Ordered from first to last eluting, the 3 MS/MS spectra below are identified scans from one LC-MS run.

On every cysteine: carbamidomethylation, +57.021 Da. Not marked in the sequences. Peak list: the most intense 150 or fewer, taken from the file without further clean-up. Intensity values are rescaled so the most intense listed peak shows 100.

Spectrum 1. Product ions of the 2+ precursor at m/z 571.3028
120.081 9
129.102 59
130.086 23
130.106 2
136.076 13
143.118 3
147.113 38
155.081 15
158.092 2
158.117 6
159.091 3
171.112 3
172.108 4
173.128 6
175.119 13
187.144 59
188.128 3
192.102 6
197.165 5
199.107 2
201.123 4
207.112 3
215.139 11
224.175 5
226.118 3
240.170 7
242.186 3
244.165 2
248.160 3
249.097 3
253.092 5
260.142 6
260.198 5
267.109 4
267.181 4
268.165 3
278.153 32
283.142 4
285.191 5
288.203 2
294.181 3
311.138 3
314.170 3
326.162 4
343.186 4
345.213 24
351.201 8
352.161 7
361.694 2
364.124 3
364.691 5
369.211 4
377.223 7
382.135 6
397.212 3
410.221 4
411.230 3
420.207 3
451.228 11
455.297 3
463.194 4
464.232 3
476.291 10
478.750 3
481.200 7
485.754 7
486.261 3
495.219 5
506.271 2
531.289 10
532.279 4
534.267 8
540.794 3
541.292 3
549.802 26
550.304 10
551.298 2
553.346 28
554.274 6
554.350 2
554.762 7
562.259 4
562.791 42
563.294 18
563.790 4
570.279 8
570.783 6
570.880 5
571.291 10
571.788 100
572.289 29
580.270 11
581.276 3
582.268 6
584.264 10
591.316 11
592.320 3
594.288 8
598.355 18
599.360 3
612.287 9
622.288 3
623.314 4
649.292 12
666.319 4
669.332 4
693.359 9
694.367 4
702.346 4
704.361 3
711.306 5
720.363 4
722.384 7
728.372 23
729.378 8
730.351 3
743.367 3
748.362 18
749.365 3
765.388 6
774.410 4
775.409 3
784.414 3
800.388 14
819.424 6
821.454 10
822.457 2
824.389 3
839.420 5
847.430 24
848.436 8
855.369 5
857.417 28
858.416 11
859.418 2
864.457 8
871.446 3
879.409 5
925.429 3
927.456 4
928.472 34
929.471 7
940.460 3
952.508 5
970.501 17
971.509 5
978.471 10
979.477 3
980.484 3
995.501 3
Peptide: (+43.01)-KIEHDVVMK
Assignment confidence: almost certain, 99%
Next best: none
Formula: C49H84N14O15S | Monoisotopic mass: 1140.5961 Da | Residues whose order the peaks leave open: none
Assignments: 147.113 y1 +K | 278.153 y2 +M | 377.223 y3 +V | 476.291 y4 +V | 591.316 y5 +D | 728.372 y6 +H | 364.691 y6++ | 857.417 y7 +E | 970.501 y8 +I | 485.754 y8++ | 172.108 b1 +(+43.01)-K | 285.191 b2 +I | 551.298 b4 +EH | 666.319 b5 +D | 765.388 b6 +V | 864.457 b7 +V | 995.501 b8 +M | 129.102 y1-H2O | 130.086 y1-NH3 | 260.142 y2-H2O | 420.207 y7-H2O++ | 267.181 b2-H2O | 268.165 b2-NH3 | 397.212 b3-NH3 | 534.267 b4-NH3 | 649.292 b5-NH3 | 748.362 b6-NH3 | 847.430 b7-NH3 | 978.471 b8-NH3 | 562.791 precursor-NH3++ | 314.170 internal DVV | 352.161 internal HDV | 364.124 internal EHD-H2O | 382.135 internal EHD | 451.228 internal HDVV | 481.200 internal EHDV | 495.219 internal IEHD | 130.106 y1-H2O 13C | 563.294 precursor-NH3++ 13C | 592.320 y5 13C | 729.378 y6 13C | 749.365 b6-NH3 13C | 848.436 b7-NH3 13C | 858.416 y7 13C | 859.418 y7 13C2 | 971.509 y8 13C | 979.477 b8-NH3 13C | 980.484 b8-NH3 13C2
Probable co-eluting peptide: TIGSGEPGVPTK (2+), giving 215.139 b2 | 248.160 y2 | 345.213 y3 | 598.355 y6 | 784.414 y8 | 871.446 y9 | 928.472 y10

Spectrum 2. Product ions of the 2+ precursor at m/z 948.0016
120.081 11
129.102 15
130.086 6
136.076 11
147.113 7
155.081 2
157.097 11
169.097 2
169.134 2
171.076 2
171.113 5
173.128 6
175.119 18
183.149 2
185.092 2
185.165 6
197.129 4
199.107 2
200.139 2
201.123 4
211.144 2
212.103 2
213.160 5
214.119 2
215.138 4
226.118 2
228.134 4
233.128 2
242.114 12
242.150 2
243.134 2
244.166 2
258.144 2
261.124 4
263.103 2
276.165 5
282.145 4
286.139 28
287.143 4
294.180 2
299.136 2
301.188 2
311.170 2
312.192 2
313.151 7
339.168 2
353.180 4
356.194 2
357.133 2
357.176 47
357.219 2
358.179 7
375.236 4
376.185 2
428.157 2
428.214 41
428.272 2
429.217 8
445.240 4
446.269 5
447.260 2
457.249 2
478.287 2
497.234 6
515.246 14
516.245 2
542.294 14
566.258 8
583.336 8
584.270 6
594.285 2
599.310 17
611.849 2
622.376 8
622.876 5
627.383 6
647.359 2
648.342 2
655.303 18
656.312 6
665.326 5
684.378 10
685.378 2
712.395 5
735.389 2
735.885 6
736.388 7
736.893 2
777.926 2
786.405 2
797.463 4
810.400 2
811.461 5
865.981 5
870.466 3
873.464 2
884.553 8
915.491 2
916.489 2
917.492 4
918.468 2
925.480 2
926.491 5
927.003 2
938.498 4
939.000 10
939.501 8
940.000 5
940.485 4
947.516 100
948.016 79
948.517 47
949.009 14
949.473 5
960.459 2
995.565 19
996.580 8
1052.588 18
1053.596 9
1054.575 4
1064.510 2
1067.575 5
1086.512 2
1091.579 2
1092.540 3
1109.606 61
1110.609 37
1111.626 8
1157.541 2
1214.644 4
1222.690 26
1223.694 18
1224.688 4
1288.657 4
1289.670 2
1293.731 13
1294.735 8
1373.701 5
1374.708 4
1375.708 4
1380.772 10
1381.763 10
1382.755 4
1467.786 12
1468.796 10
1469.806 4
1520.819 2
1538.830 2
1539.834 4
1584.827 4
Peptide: (+43.01)-LEAASSALGGPTLTHAVTR
Assignment confidence: almost certain, 99%
Next best: none
Formula: C80H135N25O28 | Monoisotopic mass: 1893.9908 Da | Residues whose order the peaks leave open: P11-T12
Assignments: 175.119 y1 +R | 276.165 y2 +T | 375.236 y3 +V | 446.269 y4 +A | 583.336 y5 +H | 684.378 y6 +T | 797.463 y7 +L | 995.565 y9 +PT | 1052.588 y10 +G | 1109.606 y11 +G | 1222.690 y12 +L | 611.849 y12++ | 1293.731 y13 +A | 1380.772 y14 +S | 1467.786 y15 +S | 1538.830 y16 +A | 157.097 b1 +(+43.01)-L | 286.139 b2 +E | 357.176 b3 +A | 428.214 b4 +A | 515.246 b5 +S | 786.405 b8 +SAL | 357.219 y3-H2O | 1520.819 y16-H2O | 339.168 b3-H2O | 497.234 b5-H2O | 584.270 b6-H2O | 655.303 b7-H2O | 129.102 a1 | 258.144 a2 | 939.000 precursor-H2O++ | 155.081 internal GP | 171.113 internal LG | 173.128 internal VT-CO | 197.129 internal TL-H2O | 199.107 internal PT | 201.123 internal VT | 212.103 internal GGP | 215.138 internal TL | 228.134 internal LGG | 242.150 internal ALG | 294.180 internal PTL-H2O | 312.192 internal PTL | 313.151 internal GGPT | 287.143 b2 13C | 358.179 b3 13C | 429.217 b4 13C | 516.245 b5 13C | 656.312 b7-H2O 13C | 685.378 y6 13C | 939.501 precursor-H2O++ 13C | 940.000 precursor-H2O++ 13C2 | 1053.596 y10 13C | 1110.609 y11 13C | 1223.694 y12 13C | 1224.688 y12 13C2 | 1294.735 y13 13C | 1468.796 y15 13C | 1469.806 y15 13C2 | 1539.834 y16 13C

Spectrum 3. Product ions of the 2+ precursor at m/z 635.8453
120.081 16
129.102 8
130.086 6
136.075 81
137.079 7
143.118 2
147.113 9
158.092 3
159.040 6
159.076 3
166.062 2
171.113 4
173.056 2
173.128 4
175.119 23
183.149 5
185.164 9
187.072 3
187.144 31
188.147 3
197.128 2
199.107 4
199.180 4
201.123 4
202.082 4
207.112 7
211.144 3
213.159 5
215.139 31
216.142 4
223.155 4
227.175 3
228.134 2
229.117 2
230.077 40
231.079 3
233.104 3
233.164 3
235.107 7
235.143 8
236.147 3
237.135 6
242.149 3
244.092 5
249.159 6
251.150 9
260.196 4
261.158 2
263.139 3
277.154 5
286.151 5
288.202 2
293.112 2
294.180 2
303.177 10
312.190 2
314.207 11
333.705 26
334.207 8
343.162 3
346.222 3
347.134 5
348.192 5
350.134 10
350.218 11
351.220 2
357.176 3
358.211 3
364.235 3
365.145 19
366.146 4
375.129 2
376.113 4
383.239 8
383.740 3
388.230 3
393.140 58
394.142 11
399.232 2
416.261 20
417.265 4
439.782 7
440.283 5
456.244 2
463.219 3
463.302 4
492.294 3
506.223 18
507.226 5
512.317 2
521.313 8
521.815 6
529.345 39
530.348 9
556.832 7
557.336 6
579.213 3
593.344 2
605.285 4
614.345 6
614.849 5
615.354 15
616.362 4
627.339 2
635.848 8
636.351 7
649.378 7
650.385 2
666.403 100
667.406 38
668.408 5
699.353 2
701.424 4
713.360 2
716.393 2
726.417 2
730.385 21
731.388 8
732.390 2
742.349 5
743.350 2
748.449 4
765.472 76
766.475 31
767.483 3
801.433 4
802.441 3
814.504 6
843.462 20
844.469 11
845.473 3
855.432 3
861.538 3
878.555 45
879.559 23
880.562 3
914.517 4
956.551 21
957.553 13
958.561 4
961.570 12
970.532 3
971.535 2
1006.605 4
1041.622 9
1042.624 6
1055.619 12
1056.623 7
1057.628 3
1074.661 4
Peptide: (+43.01)-DAYLVHLIQR
Assignment confidence: almost certain, 99%
Next best: none
Formula: C57H91N17O16 | Monoisotopic mass: 1269.6830 Da | Residues whose order the peaks leave open: none
Assignments: 175.119 y1 +R | 303.177 y2 +Q | 416.261 y3 +I | 529.345 y4 +L | 666.403 y5 +H | 333.705 y5++ | 765.472 y6 +V | 383.239 y6++ | 878.555 y7 +L | 439.782 y7++ | 1041.622 y8 +Y | 521.313 y8++ | 556.832 y9++ +A | 159.040 b1 +(+43.01)-D | 230.077 b2 +A | 393.140 b3 +Y | 506.223 b4 +L | 742.349 b6 +VH | 855.432 b7 +L | 158.092 y1-NH3 | 286.151 y2-NH3 | 399.232 y3-NH3 | 512.317 y4-NH3 | 649.378 y5-NH3 | 748.449 y6-NH3 | 375.129 b3-H2O | 202.082 a2 | 365.145 a3 | 627.339 precursor-NH3++ | 635.848 precursor++ | 185.164 internal LV-CO | 199.180 internal LI-CO | 207.112 internal AY-CO | 213.159 internal LV | 223.155 internal HL-CO | 227.175 internal LI | 235.107 internal AY | 237.135 internal VH | 242.149 internal IQ | 249.159 internal YL-CO | 251.150 internal HL | 277.154 internal YL | 348.192 internal AYL | 350.218 internal LVH | 364.235 internal HLI | 463.302 internal LVHL | 492.294 internal HLIQ | 136.075 imm Y | 137.079 imm Y 13C | 231.079 b2 13C | 334.207 y5++ 13C | 351.220 internal LVH 13C | 366.146 a3 13C | 383.740 y6++ 13C | 394.142 b3 13C | 417.265 y3 13C | 440.283 y7++ 13C | 507.226 b4 13C | 521.815 y8++ 13C | 530.348 y4 13C | 557.336 y9++ 13C | 636.351 precursor++ 13C | 650.385 y5-NH3 13C | 667.406 y5 13C | 668.408 y5 13C2 | 743.350 b6 13C | 766.475 y6 13C | 767.483 y6 13C2 | 879.559 y7 13C | 880.562 y7 13C2 | 1042.624 y8 13C

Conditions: The sample was obtained from Homo sapiens. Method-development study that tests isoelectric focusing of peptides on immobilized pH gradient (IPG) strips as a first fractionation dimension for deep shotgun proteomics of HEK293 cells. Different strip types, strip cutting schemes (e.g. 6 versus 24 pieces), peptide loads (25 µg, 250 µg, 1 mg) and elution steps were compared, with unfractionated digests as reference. Recorded for this sample: run type: fraction series; strain: HEK293; material: cells; dose: 250 µg peptide; fraction: 04. Enzyme: trypsin. Fragmentation: HCD.